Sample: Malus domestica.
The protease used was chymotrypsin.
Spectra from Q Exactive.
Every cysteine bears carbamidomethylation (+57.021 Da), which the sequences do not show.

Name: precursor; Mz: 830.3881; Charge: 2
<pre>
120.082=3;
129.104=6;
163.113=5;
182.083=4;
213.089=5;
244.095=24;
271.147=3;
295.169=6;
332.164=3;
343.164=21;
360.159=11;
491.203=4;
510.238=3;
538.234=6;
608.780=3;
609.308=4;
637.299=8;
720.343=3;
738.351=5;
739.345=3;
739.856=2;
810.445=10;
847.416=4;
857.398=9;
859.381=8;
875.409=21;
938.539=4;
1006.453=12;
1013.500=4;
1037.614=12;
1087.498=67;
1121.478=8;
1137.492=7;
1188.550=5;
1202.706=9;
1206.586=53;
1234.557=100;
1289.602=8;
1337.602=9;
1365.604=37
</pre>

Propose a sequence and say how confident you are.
{"LN(deam)GDHVTHPDFMLY": "90%"}

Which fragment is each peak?
imm F: 120.08
y1: 182.08
int(PD): 213.09
y2: 295.17
int(PDF): 360.16
int(PDFM): 491.20
a5: 510.24
b5: 538.23
b11-H2O++: 608.78
a6: 609.31
b6: 637.30
b7-H2O: 720.34
b7: 738.35
b13++: 739.86
a8: 847.42
b8-H2O: 857.40
b8: 875.41
b10: 1087.50
b11: 1234.56
a12: 1337.60
b12: 1365.60